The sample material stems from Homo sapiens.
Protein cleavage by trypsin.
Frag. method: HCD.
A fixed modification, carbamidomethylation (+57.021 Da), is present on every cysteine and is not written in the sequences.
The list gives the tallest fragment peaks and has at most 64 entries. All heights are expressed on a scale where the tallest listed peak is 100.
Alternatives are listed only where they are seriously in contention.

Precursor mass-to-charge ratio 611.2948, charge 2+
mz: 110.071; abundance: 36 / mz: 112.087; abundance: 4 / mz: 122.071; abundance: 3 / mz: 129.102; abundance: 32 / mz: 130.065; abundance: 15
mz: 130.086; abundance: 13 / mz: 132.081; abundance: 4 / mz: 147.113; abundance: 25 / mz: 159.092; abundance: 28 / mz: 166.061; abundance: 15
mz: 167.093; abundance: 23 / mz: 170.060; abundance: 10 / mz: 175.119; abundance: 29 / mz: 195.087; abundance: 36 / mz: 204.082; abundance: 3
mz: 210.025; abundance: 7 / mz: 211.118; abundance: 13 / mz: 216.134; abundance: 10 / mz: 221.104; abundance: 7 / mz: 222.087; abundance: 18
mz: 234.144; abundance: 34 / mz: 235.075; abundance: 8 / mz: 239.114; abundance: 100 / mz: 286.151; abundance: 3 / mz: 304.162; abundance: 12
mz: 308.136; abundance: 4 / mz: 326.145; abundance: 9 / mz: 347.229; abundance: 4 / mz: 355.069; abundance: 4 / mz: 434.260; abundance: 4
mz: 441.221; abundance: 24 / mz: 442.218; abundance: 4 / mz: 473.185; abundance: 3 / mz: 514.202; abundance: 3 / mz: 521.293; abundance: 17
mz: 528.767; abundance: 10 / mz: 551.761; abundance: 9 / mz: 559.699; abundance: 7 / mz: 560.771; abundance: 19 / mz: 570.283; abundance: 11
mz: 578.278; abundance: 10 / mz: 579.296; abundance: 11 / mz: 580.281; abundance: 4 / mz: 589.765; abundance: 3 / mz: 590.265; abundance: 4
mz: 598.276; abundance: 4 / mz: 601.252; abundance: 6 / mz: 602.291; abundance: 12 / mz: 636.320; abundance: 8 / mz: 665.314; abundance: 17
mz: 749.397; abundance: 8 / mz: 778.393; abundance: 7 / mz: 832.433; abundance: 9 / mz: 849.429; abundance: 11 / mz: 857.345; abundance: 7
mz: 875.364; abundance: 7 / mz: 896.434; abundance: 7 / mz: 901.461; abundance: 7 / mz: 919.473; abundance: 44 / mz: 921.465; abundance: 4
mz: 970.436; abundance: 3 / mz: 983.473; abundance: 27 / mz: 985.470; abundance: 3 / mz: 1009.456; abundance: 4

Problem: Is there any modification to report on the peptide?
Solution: Yes, it is modified: oxidation on M4.

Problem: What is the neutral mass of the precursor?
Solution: With 1.00728 as the proton mass, (m/z − 1.00728) × 2 = 1220.575 Da.

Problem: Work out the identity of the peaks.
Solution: 110.071 (H immonium), 129.102 (y(1)-H2O+), 130.086 (y(1)-NH3+), 147.113 (y(1)+), 211.118 (a(2)+), 216.134 (y(2)-H2O+), 221.104 (b(2)-H2O+), 234.144 (y(2)+), 235.075 (int. SM[Oxidation]), 239.114 (b(2)+), 308.136 (b(3)-H2O+), 326.145 (b(3)+), 347.229 (y(3)+), 434.260 (y(4)+), 473.185 (b(4)+), 521.293 (y(5)+), 528.767 (y(10)-CH4SO++), 551.761 (y(10)-H2O++), 560.771 (y(10)++), 579.296 (p-CH4SO++), 602.291 (p-H2O++), 636.320 (y(6)+), 749.397 (y(7)+), 857.345 (b(8)-H2O+), 875.364 (b(8)+), 896.434 (y(8)+), 919.473 (y(9)-CH4SO+), 970.436 (b(9)-H2O+), 983.473 (y(9)+)

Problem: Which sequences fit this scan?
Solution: THSM[Oxidation]IDSSLSK
Chance of being right: 99%

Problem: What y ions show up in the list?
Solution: y1, y2, y3, y4, y5, y6, y7, y8, y9 and y10.

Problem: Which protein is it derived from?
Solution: Amphiregulin (AREG, P15514), residues 188 to 198.

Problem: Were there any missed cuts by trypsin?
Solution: Missed sites: 0.

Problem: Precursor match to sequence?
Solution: The theoretical m/z is 611.2926, which gives an error of +3.6 ppm.